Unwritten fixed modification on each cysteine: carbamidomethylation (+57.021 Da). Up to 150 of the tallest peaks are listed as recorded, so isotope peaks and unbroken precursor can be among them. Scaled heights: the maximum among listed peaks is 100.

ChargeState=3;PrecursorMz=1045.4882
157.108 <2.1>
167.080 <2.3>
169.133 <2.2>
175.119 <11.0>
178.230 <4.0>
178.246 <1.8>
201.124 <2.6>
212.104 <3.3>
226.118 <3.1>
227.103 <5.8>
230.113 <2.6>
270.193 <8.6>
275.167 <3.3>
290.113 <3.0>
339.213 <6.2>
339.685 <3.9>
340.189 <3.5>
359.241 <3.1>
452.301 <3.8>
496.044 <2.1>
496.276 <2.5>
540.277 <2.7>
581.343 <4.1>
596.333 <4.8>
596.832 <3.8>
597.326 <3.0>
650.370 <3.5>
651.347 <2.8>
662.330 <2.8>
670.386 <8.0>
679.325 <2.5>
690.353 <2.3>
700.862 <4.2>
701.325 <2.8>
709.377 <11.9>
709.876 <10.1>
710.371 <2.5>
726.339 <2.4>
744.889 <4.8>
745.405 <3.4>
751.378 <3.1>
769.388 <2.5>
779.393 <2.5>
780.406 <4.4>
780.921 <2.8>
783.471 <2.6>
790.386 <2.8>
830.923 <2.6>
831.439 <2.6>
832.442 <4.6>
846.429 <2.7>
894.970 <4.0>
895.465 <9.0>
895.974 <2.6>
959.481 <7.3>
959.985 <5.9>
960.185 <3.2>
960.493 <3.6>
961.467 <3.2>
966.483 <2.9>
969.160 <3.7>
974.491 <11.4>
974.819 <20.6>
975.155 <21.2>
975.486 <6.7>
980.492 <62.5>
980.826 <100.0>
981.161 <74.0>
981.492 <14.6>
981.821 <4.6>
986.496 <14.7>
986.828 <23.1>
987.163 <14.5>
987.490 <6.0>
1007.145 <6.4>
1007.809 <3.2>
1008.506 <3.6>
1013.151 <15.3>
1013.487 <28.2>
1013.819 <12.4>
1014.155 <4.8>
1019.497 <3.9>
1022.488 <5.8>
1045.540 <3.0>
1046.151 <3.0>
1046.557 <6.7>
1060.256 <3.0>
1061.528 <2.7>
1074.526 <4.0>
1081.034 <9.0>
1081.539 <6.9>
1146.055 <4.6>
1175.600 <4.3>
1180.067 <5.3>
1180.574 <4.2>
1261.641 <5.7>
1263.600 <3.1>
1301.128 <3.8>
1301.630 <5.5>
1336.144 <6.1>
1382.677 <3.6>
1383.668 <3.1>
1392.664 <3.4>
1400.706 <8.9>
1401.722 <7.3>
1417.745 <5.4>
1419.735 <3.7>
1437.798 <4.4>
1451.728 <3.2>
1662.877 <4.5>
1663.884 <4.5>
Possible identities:
1) RLS[Phospho]LES[Phospho]EGANEGATAAPELSALEEAFRR (90%)
Molecular formula: C125H206N38O52P2
Error: +9.9 ppm
Bond coverage: 13 of 27
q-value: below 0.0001
Species: Mus musculus
Measured neutral mass: 3133.443 Da
Order taken from the database: R1-L2, S3-E5, S6-N10, G12-A13, P17-E18, L19-S20, A21-E23, A25-R27
Peak identities: y1-H2O (157.11), y1 (175.12), int GAT-H2O (212.10), int GAT (230.11), b2 (270.19), y4++ (275.17), b3-H3PO4 (339.21), y5++ (339.69), int PEL (340.19), b4-H3PO4 (452.30), y8++ (496.28), b5-H3PO4 (581.34), y10++ (596.33), y10++ 13C (596.83), b5 (679.33), y12-NH3++ (700.86), y12++ (709.38), y12++ 13C (709.88), y13++ (744.89), y14++ (780.41), y6-NH3 (790.39), y15++ (830.92), y17++ (894.97), y18++ (959.48), y18++ 13C (959.99), y18++ 13C2 (960.49), y8-NH3 (974.49), y8-NH3 13C (975.49), y9-NH3 (1061.53), b23-H3PO4++ (1180.07), b23-H3PO4++ 13C (1180.57), y12-NH3 (1400.71), y12 (1417.75)

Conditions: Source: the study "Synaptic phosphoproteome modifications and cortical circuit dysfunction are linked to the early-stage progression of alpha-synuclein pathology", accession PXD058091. The sample derives from Mus musculus. Conditions of this sample: strain: C57; material: sensorimotor cortex homogenate; treatment: monomeric alpha-synuclein (control); time: 3 months post-injection; extract: phosphopeptide enrichment (PolyMAC). Digestion of the proteins employed trypsin. How were the spectra acquired? On Orbitrap Fusion Lumos, using HCD.